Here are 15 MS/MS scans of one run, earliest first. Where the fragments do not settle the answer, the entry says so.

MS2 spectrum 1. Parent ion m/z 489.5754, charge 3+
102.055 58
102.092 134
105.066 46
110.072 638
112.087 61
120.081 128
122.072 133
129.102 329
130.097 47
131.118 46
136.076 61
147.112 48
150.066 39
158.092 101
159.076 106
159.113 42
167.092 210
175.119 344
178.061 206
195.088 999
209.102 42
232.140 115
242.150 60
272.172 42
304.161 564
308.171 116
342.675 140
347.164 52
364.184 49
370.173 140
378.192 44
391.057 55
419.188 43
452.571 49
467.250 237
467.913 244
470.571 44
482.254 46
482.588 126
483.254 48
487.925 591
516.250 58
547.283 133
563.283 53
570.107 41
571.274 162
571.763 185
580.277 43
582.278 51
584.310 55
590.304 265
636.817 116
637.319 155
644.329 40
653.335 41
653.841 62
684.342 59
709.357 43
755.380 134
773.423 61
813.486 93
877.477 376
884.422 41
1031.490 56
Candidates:
* GHIQFEAHKDER (confident)
Explained intensity: 53%; Source protein: Histone-lysine N-methyltransferase, H3 lysine-36 specific (NSD1, Q96L73)
Explained peaks: {"b2": 195.088, "imm. H": 110.072, "y2": 304.161, "y1": 175.119, "a2": 167.092, "y9-NH3(2+)": 571.763, "y9-H2O(2+)": 571.274, "y10(2+) M+1": 637.319, "y5(2+)": 342.675, "y6": 755.380, "y4": 547.283, "imm. F": 120.081, "b3": 308.171, "y10(2+)": 636.817, "y1-NH3": 158.092, "imm. R-NH3": 112.087, "int(IQ)": 242.150, "y5": 684.342, "y8(2+)": 516.250, "imm. E": 102.055, "y8": 1031.490, "b10(2+)": 582.278, "y6(2+)": 378.192, "y11(3+)": 470.571, "y3": 419.188, "y9(2+)": 580.277, "int(AH)": 209.102, "y7": 884.422}

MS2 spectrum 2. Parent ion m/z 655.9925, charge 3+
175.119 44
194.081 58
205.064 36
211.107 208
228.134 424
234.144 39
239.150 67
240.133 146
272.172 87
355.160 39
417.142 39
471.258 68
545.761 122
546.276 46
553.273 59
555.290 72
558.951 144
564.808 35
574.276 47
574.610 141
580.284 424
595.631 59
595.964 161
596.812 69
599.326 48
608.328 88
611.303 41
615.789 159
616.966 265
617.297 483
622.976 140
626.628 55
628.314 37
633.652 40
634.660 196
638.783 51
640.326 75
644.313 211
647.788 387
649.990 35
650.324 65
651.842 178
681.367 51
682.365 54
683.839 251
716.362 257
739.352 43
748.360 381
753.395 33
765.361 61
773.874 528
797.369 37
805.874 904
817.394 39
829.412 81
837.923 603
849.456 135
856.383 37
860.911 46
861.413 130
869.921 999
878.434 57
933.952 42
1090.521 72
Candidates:
* VQKDESSTGSLAM[Oxidation]STRPR (confident)
Explained intensity: 62%; Source protein: Nucleolar protein 8 (NOL8, Q76FK4)
Explained peaks: {"y16(2+)": 869.921, "y15(2+)": 805.874, "y16-CH4SO(2+)": 837.923, "y15-CH4SO(2+)": 773.874, "y16(3+)": 580.284, "b2": 228.134, "y14(2+)": 748.360, "y14-CH4SO(2+)": 716.362, "y13(2+)": 683.839, "b2-NH3": 211.107, "prec-CH4SO(3+)": 634.660, "y13-CH4SO(2+)": 651.842, "y16-NH3(2+)": 861.413, "y12-CH4SO(2+)": 608.328, "y2": 272.172, "y12(2+)": 640.326, "y11(2+)": 596.812, "b4": 471.258, "prec-H2O(3+) M+1": 650.324, "y5-NH3": 599.326, "y16-H2O(2+)": 860.911, "y1": 175.119, "y14-H2O(2+)": 739.352, "y17(2+)": 933.952, "y7-NH3": 817.394, "y11-CH4SO(2+)": 564.808, "prec-H2O(3+)": 649.990}

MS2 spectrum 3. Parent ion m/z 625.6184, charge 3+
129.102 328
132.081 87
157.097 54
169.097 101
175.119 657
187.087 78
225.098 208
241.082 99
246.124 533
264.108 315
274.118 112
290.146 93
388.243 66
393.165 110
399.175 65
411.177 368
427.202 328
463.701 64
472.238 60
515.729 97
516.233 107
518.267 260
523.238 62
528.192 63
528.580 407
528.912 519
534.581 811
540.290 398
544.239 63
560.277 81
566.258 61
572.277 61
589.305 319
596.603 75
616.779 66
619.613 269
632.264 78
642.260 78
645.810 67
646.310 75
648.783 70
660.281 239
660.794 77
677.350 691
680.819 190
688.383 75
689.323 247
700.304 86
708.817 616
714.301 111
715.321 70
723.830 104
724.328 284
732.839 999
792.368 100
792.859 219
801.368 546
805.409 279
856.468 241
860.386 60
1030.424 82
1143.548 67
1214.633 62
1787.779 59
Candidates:
* SWHSSFSNHQHLHDR (confident)
Explained intensity: 60%; Source protein: Chromodomain-helicase-DNA-binding protein 9 (CHD9, Q3L8U1)
Explained peaks: {"y12(2+)": 732.839, "y13(3+)": 534.581, "y5": 677.350, "y1": 175.119, "y13(2+)": 801.368, "a2": 246.124, "y4": 540.290, "b3": 411.177, "y3": 427.202, "y12-NH3(2+)": 724.328, "y6": 805.409, "prec-H2O(3+)": 619.613, "y11(2+)": 689.323, "y13-NH3(2+)": 792.859, "int(HS)": 225.098, "y11-NH3(2+)": 680.819, "b2": 274.118, "b6-H2O": 714.301, "b3-H2O": 393.165, "y12-H2O(2+)": 723.830, "y13-H2O(2+)": 792.368, "y2": 290.146, "y10(2+) M+1": 646.310, "y10(2+)": 645.810, "y9": 1143.548, "y9(2+)": 572.277, "y14": 1787.779}

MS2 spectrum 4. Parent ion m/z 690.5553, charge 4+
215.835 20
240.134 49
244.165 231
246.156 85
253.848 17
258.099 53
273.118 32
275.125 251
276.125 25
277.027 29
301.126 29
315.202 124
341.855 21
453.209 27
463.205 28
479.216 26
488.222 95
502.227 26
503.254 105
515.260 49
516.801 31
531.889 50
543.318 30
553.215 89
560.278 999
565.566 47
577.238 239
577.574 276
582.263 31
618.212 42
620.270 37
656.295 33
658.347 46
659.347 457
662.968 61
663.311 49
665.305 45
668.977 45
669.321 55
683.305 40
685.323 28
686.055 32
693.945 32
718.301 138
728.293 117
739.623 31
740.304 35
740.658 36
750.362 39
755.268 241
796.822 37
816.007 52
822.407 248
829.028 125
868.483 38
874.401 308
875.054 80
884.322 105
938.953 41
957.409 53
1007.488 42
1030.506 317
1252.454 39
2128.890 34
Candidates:
* HHYDSDEKSETREN[Deamidated]GVTDDLDAPK (fairly confident)
Explained intensity: 40%; Source protein: ATP-dependent RNA helicase DDX50 (DDX50, Q9BQ39)
Explained peaks: {"y10": 1030.506, "y8": 874.401, "b14(3+) M+1": 577.574, "b2": 275.125, "b6": 755.268, "b14(3+)": 577.238, "y2": 244.165, "y22(3+)": 829.028, "y3": 315.202, "b7": 884.322, "b4": 553.215, "y6": 658.347, "y18(3+)": 668.977, "prec-H2O(4+)": 686.055, "b19(3+)": 739.623, "y5": 543.318, "int(TREN[Deamidated])": 502.227}

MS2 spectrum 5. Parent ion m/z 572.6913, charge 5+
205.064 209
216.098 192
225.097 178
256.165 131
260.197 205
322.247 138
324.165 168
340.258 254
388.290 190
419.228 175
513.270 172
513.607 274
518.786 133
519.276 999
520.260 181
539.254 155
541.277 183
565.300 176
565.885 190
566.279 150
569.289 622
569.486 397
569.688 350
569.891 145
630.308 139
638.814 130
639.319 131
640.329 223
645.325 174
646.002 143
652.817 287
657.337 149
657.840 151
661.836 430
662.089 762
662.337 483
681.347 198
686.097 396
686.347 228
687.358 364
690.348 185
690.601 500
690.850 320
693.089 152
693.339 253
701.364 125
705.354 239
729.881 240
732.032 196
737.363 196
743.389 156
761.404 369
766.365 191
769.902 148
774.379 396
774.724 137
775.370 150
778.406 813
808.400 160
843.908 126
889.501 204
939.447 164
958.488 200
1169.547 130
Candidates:
* TNSHVKEELEHPGVEHFKEEDKLK (fairly confident)
Explained intensity: 37%; Source protein: PHD finger protein 3 (PHF3, Q92576)
Explained peaks: {"y13(3+)": 519.276, "y13(2+)": 778.406, "prec-NH3(5+)": 569.289, "prec-NH3(5+) M+1": 569.486, "y6": 761.404, "prec-NH3(5+) M+2": 569.688, "b11(2+)": 652.817, "y12(2+)": 729.881, "y2": 260.197, "y7": 889.501, "b2": 216.098, "y3": 388.290, "int(SHV)": 324.165, "y6-H2O": 743.389, "b5": 539.254, "y13-NH3(2+)": 769.902, "prec-NH3(5+) M+3": 569.891, "y8(2+)": 518.786, "b15(2+)": 843.908, "y11(2+)": 701.364}

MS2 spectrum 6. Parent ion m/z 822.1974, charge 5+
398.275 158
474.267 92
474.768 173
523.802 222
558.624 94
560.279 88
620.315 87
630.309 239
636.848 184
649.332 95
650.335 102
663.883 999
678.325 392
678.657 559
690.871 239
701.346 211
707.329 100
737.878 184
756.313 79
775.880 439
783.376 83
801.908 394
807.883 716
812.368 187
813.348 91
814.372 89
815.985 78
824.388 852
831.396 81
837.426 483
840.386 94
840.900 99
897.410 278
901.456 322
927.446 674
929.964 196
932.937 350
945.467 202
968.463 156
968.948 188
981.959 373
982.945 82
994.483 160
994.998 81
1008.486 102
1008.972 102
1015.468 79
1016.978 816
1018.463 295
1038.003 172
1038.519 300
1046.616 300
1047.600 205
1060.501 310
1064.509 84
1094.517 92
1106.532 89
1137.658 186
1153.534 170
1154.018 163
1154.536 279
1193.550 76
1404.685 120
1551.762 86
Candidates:
* KVVAPVESHVPESN[Deamidated]QAQGESPAANEGTTVQHPEAPQEEK (fairly confident)
* KVVAPVESHVPESNQ[Deamidated]AQGESPAANEGTTVQHPEAPQEEK (doubtful)
Explained intensity: 56%; Source protein: Msx2-interacting protein (SPEN, Q96T58)
Explained peaks, taking the likeliest candidate: {"y19(2+)": 1016.978, "y8": 927.446, "y19(3+) M+1": 678.657, "b16(2+)": 837.426, "y14(2+)": 775.880, "b15(2+)": 801.908, "y19(3+)": 678.325, "y17(2+)": 932.937, "b17(2+)": 901.456, "y20(2+)": 1060.501, "b10": 1046.616, "y16(2+)": 897.410, "y5": 630.309, "b10(2+)": 523.802, "y6": 701.346, "b18(2+)": 929.964, "y7-H2O": 812.368, "b14(2+)": 737.878, "b12(2+)": 636.848, "b20(2+)": 1038.003, "y22(2+)": 1153.534, "b19(2+)": 994.483, "b4": 398.275, "y18(2+)": 968.463, "y19-NH3(2+)": 1008.486, "y20(3+)": 707.329, "int(PVESHV)": 649.332, "b16(3+)": 558.624, "y15(2+)": 840.386, "b9(2+)": 474.267, "y7-NH3": 813.348, "b18(3+)": 620.315, "y9": 1064.509, "y15-H2O(2+)": 831.396}

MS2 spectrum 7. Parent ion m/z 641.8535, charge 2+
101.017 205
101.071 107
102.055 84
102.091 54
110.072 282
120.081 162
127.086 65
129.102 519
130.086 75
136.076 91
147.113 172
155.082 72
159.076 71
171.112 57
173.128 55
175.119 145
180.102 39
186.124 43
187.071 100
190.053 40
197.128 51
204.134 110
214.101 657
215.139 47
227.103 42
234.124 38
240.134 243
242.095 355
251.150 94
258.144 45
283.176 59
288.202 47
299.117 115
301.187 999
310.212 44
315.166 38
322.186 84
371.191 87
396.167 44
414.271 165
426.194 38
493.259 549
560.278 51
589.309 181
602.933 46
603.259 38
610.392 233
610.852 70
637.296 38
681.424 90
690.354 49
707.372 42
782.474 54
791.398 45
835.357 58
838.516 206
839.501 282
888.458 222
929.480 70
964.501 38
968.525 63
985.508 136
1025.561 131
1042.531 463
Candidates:
* GSLGQ[Deamidated]GTAPVLPGK (confident)
Explained intensity: 38%; Source protein: Treacle protein (TCOF1, Q13428)
Explained peaks: {"y3": 301.187, "y1-H2O": 129.102, "y9": 839.501, "b3-H2O": 240.134, "y6": 610.392, "y1": 147.113, "y4": 414.271, "y11": 1025.561, "y2": 204.134, "y7": 681.424, "y1-NH3": 130.086, "y3-H2O": 283.176, "y8": 782.474, "b3": 258.144, "int(PVL)": 310.212, "y2-H2O": 186.124, "b11-H2O": 964.501, "b4": 315.166, "b5-H2O": 426.194}

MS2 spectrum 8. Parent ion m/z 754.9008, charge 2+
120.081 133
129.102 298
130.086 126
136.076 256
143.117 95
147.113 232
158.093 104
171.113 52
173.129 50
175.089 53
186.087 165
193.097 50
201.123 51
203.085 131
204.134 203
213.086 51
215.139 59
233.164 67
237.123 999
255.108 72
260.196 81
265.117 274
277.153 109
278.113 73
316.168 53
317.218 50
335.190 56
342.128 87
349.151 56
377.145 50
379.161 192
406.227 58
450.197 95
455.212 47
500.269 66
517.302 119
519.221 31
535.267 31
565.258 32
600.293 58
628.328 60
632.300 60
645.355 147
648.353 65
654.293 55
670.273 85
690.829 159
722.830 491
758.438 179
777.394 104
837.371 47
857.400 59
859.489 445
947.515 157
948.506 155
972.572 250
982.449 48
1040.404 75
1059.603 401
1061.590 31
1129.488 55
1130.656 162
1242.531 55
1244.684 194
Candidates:
* TYNASITLQQQ[Deamidated]LK (leaning)
* TYNASITLQQ[Deamidated]QLK (doubtful)
Source protein: DNA topoisomerase 1 (TOP1, P11387)
Explained peaks, taking the likeliest candidate: {"a2": 237.123, "y7": 859.489, "y9": 1059.603, "y1-H2O": 129.102, "b2": 265.117, "imm. Y": 136.076, "y8": 972.572, "y1": 147.113, "y11": 1244.684, "b3": 379.161, "y6": 758.438, "int(NA)": 186.087, "y5": 645.355, "y1-NH3": 130.086, "y4": 517.302, "int(NA-CO)": 158.093, "b4": 450.197, "y2": 260.196, "int(YN)": 278.113, "y4-NH3": 500.269, "b6-H2O": 632.300, "y5-NH3": 628.328, "int(IT)": 215.139, "int(YNA)": 349.151, "int(SI)": 201.123, "int(SI-CO)": 173.129, "b5-H2O": 519.221}
Probable second peptide in the scan: AVKEEGQDPDEIGIELEATSK, charge 3, m/z 753.37; its peaks: b2 171.113, y3 335.190, y4 406.227, y6 648.353, y7 777.394, b8 857.400

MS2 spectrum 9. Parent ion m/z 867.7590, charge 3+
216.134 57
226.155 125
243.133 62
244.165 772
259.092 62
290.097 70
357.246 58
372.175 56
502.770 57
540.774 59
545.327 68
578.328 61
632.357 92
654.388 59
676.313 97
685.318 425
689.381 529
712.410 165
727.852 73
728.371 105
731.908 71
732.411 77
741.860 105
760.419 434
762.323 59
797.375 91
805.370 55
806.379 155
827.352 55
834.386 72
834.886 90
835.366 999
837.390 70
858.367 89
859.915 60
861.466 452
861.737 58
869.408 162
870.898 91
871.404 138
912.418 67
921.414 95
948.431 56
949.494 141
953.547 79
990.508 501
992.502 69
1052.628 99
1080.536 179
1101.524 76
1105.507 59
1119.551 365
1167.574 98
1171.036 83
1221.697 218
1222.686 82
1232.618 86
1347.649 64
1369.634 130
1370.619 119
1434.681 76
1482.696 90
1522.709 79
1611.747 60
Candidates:
* KSFSKEELMSSDLEETAGSTSIPK (confident)
Explained intensity: 66%; Source protein: Nucleolar protein 56 (NOP56, O00567)
Explained peaks: {"y2": 244.165, "y7": 689.381, "y10": 990.508, "y9": 861.466, "y8": 760.419, "b12(2+)": 685.318, "y11": 1119.551, "b9": 1080.536, "b14(2+)": 806.379, "b8": 949.494, "b15(2+) M+1": 871.404, "b12": 1369.634, "y2-H2O": 226.155, "b13(2+)": 741.860, "b10": 1167.574, "b12-H2O(2+)": 676.313, "b16(2+)": 921.414, "y6": 632.357, "b15(2+)": 870.898, "b14-H2O(2+)": 797.375, "b13": 1482.696, "y12": 1232.618, "b22-NH3(2+)": 1171.036, "y14": 1434.681, "y11-H2O": 1101.524, "int(SSD)": 290.097, "y5": 545.327, "b16-H2O(2+)": 912.418, "y13": 1347.649, "int(EL)": 243.133, "int(EE)": 259.092, "b5": 578.328, "b14": 1611.747, "b9(2+)": 540.774, "y3": 357.246, "b2": 216.134, "int(EEL)": 372.175, "b17-NH3(2+)": 948.431}

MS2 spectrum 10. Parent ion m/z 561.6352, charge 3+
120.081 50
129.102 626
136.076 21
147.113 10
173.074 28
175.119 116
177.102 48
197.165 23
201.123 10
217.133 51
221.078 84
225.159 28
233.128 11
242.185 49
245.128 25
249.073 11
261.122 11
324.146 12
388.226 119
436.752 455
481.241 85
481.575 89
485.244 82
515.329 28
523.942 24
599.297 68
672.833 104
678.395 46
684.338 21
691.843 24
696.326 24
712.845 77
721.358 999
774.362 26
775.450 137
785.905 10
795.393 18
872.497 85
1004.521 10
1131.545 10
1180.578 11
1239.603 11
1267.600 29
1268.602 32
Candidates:
* LKPFIDREWWHR (confident)
Explained intensity: 49%; Source protein: Helicase-like transcription factor (HLTF, Q14527)
Explained peaks: {"y10(2+)": 721.358, "y1": 175.119, "y9(2+)": 672.833, "y10(3+) M+1": 481.575, "y10(3+)": 481.241, "y6(2+)": 485.244, "y10-NH3(2+)": 712.845, "y8(2+)": 599.297, "int(PF-CO)": 217.133, "imm. F": 120.081, "b2": 242.185, "b2-NH3": 225.159, "int(PF)": 245.128, "y11(3+)": 523.942, "y4": 684.338, "int(WH)": 324.146}

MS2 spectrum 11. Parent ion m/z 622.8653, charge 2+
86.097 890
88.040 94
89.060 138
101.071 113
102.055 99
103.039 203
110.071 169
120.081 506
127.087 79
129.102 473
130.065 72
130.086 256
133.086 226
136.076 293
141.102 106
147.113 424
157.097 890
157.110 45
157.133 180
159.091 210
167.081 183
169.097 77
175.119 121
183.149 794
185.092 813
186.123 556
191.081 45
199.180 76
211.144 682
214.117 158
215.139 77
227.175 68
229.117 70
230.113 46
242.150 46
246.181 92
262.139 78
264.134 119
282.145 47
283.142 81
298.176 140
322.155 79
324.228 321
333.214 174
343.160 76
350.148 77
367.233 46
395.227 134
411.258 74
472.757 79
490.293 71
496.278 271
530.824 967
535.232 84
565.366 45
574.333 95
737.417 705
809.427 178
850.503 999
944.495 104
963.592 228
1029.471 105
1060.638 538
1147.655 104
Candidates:
* PSPLLLQYSVK (confident)
Explained intensity: 71%; Source protein: Polycomb group RING finger protein 1 (PCGF1, Q9BSM1)
Explained peaks: {"y7": 850.503, "y9(2+)": 530.824, "imm. L/I": 86.097, "a2": 157.097, "b2": 185.092, "int(PL-CO)": 183.149, "y6": 737.417, "int(PL)": 211.144, "y9": 1060.638, "y1-H2O": 129.102, "y1": 147.113, "int(PLL)": 324.228, "imm. Y": 136.076, "y4": 496.278, "y1-NH3": 130.086, "y8": 963.592, "b2-H2O": 167.081, "y3": 333.214, "int(SPL)": 298.176, "b4": 395.227, "b3-H2O": 264.134, "imm. Q": 101.071, "y10(2+)": 574.333, "y2": 246.181, "int(LL-CO)": 199.180, "int(SPLL)": 411.258, "int(LL)": 227.175, "b3": 282.145, "int(LQ)": 242.150, "a4": 367.233, "int(PLLLQ)": 565.366}

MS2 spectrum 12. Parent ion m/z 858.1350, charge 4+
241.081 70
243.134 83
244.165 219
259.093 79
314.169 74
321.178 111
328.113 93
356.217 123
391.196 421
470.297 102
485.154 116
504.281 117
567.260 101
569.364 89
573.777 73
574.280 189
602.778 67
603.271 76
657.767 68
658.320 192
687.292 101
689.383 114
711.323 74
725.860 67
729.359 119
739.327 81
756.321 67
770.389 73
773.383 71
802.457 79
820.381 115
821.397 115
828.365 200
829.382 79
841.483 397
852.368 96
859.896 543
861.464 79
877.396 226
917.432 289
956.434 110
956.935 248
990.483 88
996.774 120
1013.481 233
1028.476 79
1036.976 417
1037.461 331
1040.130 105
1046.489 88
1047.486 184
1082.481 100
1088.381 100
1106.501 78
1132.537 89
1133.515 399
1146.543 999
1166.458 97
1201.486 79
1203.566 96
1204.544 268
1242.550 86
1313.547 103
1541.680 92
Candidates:
* LAEEEDLFDSAHPEEGDLDLASESTAHAQ[Deamidated]SSK (fairly confident)
Explained intensity: 29%
Explained peaks: {"y20(2+)": 1036.976, "y11": 1133.515, "y9": 917.432, "y12": 1204.544, "y25(3+)": 877.396, "y24(3+)": 828.365, "y6": 658.320, "y7": 729.359, "y3": 321.178, "y11(2+)": 567.260, "b6": 687.292, "y30(3+)": 1082.481, "y10": 1046.489, "y10-H2O": 1028.476, "b3": 314.169, "y15(2+)": 773.383, "y12(2+)": 602.778}

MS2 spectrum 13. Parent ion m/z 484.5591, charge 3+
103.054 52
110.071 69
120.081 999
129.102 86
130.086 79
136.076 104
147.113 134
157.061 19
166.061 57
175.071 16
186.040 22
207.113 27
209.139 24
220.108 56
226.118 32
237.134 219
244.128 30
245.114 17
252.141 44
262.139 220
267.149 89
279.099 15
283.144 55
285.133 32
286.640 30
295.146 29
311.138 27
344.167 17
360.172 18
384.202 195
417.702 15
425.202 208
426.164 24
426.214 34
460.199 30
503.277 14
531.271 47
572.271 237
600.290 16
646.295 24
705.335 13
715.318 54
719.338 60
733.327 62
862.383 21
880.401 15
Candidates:
* VHFFN[Deamidated]SFFYDK (confident)
Explained intensity: 88%; Source protein: Sentrin-specific protease 3 (SENP3, Q9H4L4)
Explained peaks: {"imm. F": 120.081, "y4": 572.271, "y2": 262.139, "b2": 237.134, "y3": 425.202, "b3": 384.202, "y1": 147.113, "imm. Y": 136.076, "int(FF-CO)": 267.149, "y1-H2O": 129.102, "y1-NH3": 130.086, "imm. H": 110.071, "b6": 733.327, "y5": 719.338, "int(FY-CO)": 283.144, "b6-H2O": 715.318, "b4": 531.271, "int(HF)": 285.133, "y4(2+)": 286.640, "y2-H2O": 244.128, "int(FF)": 295.146, "int(FY)": 311.138, "a2": 209.139, "b5": 646.295, "int(FYD)": 426.164, "b7-H2O": 862.383, "y5(2+)": 360.172, "y2-NH3": 245.114, "b7": 880.401, "int(YD)": 279.099, "a4": 503.277, "a6": 705.335}

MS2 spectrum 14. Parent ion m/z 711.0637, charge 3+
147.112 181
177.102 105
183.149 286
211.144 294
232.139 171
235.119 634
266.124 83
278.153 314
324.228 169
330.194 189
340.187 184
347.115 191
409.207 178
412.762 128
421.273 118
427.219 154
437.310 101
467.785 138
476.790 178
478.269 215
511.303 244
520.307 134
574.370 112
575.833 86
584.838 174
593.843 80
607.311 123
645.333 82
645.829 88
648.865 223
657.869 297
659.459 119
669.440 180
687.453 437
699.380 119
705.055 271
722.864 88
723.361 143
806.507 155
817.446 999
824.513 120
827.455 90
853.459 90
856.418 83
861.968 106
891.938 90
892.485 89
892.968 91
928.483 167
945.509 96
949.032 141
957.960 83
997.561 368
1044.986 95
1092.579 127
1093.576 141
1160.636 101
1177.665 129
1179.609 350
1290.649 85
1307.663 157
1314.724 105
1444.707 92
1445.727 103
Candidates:
* HPLLLLHQSFQPLESIMK (confident)
Explained intensity: 84%; Source protein: Midasin (MDN1, Q9NU22)
Explained peaks: {"y7": 817.446, "b2": 235.119, "b6": 687.453, "y17(2+)": 997.561, "y10": 1179.609, "y2": 278.153, "b11(2+)": 657.869, "int(PL)": 211.144, "int(PL-CO)": 183.149, "prec-H2O(3+)": 705.055, "b9-H2O(2+)": 511.303, "b11-H2O(2+)": 648.865, "y4": 478.269, "b3-H2O": 330.194, "int(PLE)": 340.187, "y1": 147.112, "b6-H2O": 669.440, "b8(2+)": 476.790, "b10-H2O(2+)": 584.838, "int(PLL)": 324.228, "y8-NH3": 928.483, "y11": 1307.663, "b7-H2O": 806.507, "int(PLES)": 427.219, "y12(2+) M+1": 723.361, "y9 M+1": 1093.576, "y16(2+)": 949.032, "b8-H2O(2+)": 467.785, "b9(2+)": 520.307, "b7(2+)": 412.762, "y9": 1092.579, "y5": 607.311, "b7": 824.513, "a6": 659.459, "b5": 574.370, "b15-H2O(2+)": 861.968, "b11": 1314.724, "int(PLLL)": 437.310, "y8": 945.509, "y12": 1444.707, "b14(2+)": 827.455, "y15(2+)": 892.485, "y12(2+)": 722.864, "y11-NH3(2+)": 645.829, "y11-NH3": 1290.649, "int(HQ)": 266.124, "y11-H2O(2+)": 645.333, "b10(2+)": 593.843}

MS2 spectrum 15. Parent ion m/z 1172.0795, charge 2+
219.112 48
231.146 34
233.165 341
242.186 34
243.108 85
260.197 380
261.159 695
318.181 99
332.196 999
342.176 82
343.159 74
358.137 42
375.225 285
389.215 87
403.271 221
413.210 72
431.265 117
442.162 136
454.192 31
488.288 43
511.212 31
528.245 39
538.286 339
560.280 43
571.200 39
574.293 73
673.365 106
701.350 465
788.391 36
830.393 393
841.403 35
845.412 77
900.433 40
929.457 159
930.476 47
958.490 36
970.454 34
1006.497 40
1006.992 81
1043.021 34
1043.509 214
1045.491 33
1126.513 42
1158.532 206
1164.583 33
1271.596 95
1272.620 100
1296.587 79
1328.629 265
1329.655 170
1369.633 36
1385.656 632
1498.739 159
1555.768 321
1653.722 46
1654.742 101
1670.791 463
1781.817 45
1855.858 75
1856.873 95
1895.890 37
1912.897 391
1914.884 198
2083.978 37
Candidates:
* IFAVGGQN[Deamidated]GLGGLDNVEYYDIK (confident)
Explained intensity: 86%; Source protein: Kelch-like protein 7 (KLHL7, Q8IXQ5)
Explained peaks: {"b3": 332.196, "b2": 261.159, "y12": 1385.656, "y5": 701.350, "y15": 1670.791, "y6": 830.393, "y18": 1912.897, "y2": 260.197, "a2": 233.165, "y4": 538.286, "y14": 1555.768, "y3": 375.225, "y11": 1328.629, "a4": 403.271, "y8": 1043.509, "y9": 1158.532, "y13": 1498.739, "y7": 929.457, "int(YYD)": 442.162, "b4": 431.265, "b7": 673.365, "int(FAV)": 318.181, "y10": 1271.596, "y17 M+1": 1856.873, "int(GGQ)": 243.108, "int(VGGQ)": 342.176, "y19(2+) M+1": 1006.992, "b9": 845.412, "y17": 1855.858, "int(LDN)": 343.159, "int(FA)": 219.112, "y16-NH3": 1781.817, "b5": 488.288, "int(GGQN[Deamidated])": 358.137, "y19(2+)": 1006.497, "int(EYYD)": 571.200, "y18-NH3": 1895.890, "b20": 2083.978, "b10": 958.490, "b8": 788.391, "y2-H2O": 242.186}

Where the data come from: The sample was taken from Homo sapiens. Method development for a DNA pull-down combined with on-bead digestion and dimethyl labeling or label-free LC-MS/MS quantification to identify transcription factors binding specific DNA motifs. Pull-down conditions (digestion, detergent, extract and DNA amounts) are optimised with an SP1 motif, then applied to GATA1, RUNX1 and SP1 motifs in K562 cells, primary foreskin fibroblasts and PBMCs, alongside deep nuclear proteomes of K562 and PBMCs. Sample details: method: label-free. enzyme=trypsin. Fragmentation was done with HCD.